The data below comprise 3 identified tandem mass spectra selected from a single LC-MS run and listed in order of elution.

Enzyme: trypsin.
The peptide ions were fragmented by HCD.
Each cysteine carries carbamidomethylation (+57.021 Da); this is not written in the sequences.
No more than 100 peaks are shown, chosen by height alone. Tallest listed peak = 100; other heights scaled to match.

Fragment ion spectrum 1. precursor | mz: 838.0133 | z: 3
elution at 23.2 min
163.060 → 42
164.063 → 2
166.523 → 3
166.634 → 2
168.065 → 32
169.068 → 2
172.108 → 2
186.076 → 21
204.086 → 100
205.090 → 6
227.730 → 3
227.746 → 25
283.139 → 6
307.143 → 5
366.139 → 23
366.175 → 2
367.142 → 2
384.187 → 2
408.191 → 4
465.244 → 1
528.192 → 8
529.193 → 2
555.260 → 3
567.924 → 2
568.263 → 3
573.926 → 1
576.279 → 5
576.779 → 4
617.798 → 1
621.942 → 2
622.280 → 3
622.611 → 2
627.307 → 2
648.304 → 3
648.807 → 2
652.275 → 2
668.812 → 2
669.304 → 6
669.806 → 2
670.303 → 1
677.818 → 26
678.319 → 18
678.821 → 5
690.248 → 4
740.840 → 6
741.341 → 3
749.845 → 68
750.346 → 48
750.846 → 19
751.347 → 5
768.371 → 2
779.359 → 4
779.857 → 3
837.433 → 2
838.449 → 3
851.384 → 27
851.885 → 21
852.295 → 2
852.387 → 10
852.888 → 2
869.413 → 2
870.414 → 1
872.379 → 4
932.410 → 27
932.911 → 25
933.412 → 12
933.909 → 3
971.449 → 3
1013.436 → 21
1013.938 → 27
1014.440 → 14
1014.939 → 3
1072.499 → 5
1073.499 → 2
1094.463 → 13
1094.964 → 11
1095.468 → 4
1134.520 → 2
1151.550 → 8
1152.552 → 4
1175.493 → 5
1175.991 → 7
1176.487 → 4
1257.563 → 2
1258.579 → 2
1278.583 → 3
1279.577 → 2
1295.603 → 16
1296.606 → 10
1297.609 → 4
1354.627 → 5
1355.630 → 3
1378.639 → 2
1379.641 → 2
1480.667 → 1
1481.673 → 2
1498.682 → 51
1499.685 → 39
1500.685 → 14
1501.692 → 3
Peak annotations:
307.143  y2
408.191  y3
555.260  y4
669.304  y5
768.371  y6
869.413  y7
1151.550  y10
576.279  y10(2+)
627.307  b7
652.275  y5-NH3
1134.520  y10-NH3
971.449  b10-H2O
168.065  HexNAc-2H2O
186.076  HexNAc-H2O
204.086  HexNAc
366.139  HexHexNAc
528.192  Hex2HexNAc
567.924  Y2(3+)
621.942  Y3(3+)
648.304  Y0(2+)
749.845  Y1(2+)
851.384  Y2(2+)
932.410  Y3(2+)
1013.436  Y4(2+)
1094.463  Y5(2+)
1295.603  Y0
1498.682  Y1
283.139  PGQ internal
384.187  PGQT internal
169.068  HexNAc-2H2O 13C
205.090  HexNAc 13C
367.142  HexHexNAc 13C
529.193  Hex2HexNAc 13C
568.263  Y2(3+) 13C
576.779  y10(2+) 13C
622.280  Y3(3+) 13C
622.611  Y3(3+) 13C2
648.807  Y0(2+) 13C
670.303  y5 13C
750.346  Y1(2+) 13C
750.846  Y1(2+) 13C2
751.347  Y1(2+) 13C3
851.885  Y2(2+) 13C
852.387  Y2(2+) 13C2
852.888  Y2(2+) 13C3
870.414  y7 13C
932.911  Y3(2+) 13C
933.412  Y3(2+) 13C2
933.909  Y3(2+) 13C3
1013.938  Y4(2+) 13C
1014.440  Y4(2+) 13C2
1014.939  Y4(2+) 13C3
1094.964  Y5(2+) 13C
1095.468  Y5(2+) 13C2
1152.552  y10 13C
1296.606  Y0 13C
1297.609  Y0 13C2
1499.685  Y1 13C
1500.685  Y1 13C2
1501.692  Y1 13C3
Best candidate: GSPGQTVN(HexNAc2Hex5)FTCK (0.90)
Backbone bonds with an ion: 7 of 11
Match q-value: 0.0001

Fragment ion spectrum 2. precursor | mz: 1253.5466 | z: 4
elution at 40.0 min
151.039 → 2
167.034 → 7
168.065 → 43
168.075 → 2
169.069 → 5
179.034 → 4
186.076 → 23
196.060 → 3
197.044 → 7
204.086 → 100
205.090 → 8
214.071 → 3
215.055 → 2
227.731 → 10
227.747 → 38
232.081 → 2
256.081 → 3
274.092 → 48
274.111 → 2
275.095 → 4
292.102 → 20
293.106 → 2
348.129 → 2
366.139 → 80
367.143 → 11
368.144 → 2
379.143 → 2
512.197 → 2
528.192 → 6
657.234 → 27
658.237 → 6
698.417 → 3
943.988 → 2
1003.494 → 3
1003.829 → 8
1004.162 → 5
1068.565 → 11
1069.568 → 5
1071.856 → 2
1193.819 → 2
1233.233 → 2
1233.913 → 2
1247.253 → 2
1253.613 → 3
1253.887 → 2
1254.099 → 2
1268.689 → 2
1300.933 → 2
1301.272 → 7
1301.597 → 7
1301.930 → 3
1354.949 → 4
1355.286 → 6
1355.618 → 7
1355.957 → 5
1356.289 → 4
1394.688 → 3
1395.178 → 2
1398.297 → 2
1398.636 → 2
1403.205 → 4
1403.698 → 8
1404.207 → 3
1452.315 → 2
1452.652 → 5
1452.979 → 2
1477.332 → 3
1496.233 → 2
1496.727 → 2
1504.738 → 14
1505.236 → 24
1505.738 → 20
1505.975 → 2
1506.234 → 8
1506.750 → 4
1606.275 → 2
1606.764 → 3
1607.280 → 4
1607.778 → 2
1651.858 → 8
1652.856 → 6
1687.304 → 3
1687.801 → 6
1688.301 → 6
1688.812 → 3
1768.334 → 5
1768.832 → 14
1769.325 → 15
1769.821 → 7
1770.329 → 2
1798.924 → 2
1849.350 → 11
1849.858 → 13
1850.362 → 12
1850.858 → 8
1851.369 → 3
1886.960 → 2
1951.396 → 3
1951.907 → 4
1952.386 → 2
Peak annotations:
698.417  y6
1068.565  y10
1268.689  y12
1651.858  y16
1798.924  y17
379.143  b3
168.065  HexNAc-2H2O
186.076  HexNAc-H2O
204.086  HexNAc
274.092  NeuAc-H2O
292.102  NeuAc
366.139  HexHexNAc
512.197  HexHexNAcFuc
528.192  Hex2HexNAc
657.234  HexHexNAcNeuAc
1003.494  Y1(3+)
1233.233  Y5(3+)
1403.205  Y0(2+)
1504.738  Y1(2+)
1606.275  Y2(2+)
1687.304  Y3(2+)
1768.334  Y4(2+)
1849.350  Y5(2+)
169.069  HexNAc-2H2O 13C
205.090  HexNAc 13C
275.095  NeuAc-H2O 13C
293.106  NeuAc 13C
367.143  HexHexNAc 13C
368.144  HexHexNAc 13C2
658.237  HexHexNAcNeuAc 13C
1003.829  Y1(3+) 13C
1004.162  Y1(3+) 13C2
1069.568  y10 13C
1403.698  Y0(2+) 13C
1404.207  Y0(2+) 13C2
1505.236  Y1(2+) 13C
1505.738  Y1(2+) 13C2
1506.234  Y1(2+) 13C3
1606.764  Y2(2+) 13C
1652.856  y16 13C
1687.801  Y3(2+) 13C
1688.301  Y3(2+) 13C2
1688.812  Y3(2+) 13C3
1768.832  Y4(2+) 13C
1769.325  Y4(2+) 13C2
1769.821  Y4(2+) 13C3
1849.858  Y5(2+) 13C
1850.362  Y5(2+) 13C2
1850.858  Y5(2+) 13C3
Best candidate: CFANTVNLSFPSAQSLPASDTHLTVK plus an N-glycan near 2206 Da; its composition is open (0.90)

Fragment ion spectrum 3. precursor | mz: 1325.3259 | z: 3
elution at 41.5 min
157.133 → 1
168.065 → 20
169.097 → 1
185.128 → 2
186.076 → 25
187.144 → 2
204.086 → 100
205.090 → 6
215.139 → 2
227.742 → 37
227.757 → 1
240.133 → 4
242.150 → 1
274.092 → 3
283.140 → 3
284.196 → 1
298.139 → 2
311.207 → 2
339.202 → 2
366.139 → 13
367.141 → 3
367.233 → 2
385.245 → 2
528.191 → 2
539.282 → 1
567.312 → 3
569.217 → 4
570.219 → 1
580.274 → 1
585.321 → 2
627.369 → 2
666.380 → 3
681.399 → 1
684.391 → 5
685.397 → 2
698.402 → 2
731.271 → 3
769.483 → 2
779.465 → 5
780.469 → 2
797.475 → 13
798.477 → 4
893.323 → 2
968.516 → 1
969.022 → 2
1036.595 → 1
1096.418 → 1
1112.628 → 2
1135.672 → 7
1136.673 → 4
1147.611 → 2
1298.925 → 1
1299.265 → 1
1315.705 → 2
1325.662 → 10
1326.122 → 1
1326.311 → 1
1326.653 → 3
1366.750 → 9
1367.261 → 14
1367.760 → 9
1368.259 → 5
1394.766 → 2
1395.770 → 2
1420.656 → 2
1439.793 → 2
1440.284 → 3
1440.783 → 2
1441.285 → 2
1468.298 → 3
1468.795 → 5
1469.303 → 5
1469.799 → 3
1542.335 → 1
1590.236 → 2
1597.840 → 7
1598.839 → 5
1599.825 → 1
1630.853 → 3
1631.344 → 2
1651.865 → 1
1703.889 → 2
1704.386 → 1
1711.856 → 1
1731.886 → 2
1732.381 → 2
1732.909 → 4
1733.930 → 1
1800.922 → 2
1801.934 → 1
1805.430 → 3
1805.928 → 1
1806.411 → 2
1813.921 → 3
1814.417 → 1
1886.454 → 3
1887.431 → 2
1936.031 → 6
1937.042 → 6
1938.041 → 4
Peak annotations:
1112.628  y10
1394.766  y13
185.128  b2
284.196  b3
385.245  b4
627.369  b6
684.391  b7
797.475  b8
1036.595  b11
1135.672  b12
367.233  b4-H2O
666.380  b7-H2O
779.465  b8-H2O
157.133  a2
769.483  a8
168.065  HexNAc-2H2O
186.076  HexNAc-H2O
204.086  HexNAc
366.139  HexHexNAc
528.191  Hex2HexNAc
1366.750  Y1(2+)
1439.793  Y1+Fuc(2+)
1468.298  Y2(2+)
169.097  PA internal
187.144  TL-CO internal
215.139  TL internal
240.133  PAA internal
242.150  LQ internal
283.140  PGQ internal
298.139  PAE internal
339.202  GIPA internal
539.282  PAELQ internal
580.274  PGQPAE internal
205.090  HexNAc 13C
367.141  HexHexNAc 13C
685.397  b7 13C
780.469  b8-H2O 13C
798.477  b8 13C
1136.673  b12 13C
1367.261  Y1(2+) 13C
1367.760  Y1(2+) 13C2
1368.259  Y1(2+) 13C3
1395.770  y13 13C
1440.284  Y1+Fuc(2+) 13C
1440.783  Y1+Fuc(2+) 13C2
1441.285  Y1+Fuc(2+) 13C3
1468.795  Y2(2+) 13C
1469.303  Y2(2+) 13C2
1469.799  Y2(2+) 13C3
Best candidate: ALVTLEGIPAAVPGQPAELQLN(HexNAc4Hex3Fuc1)VTK (0.90)
Backbone bonds with an ion: 9 of 24
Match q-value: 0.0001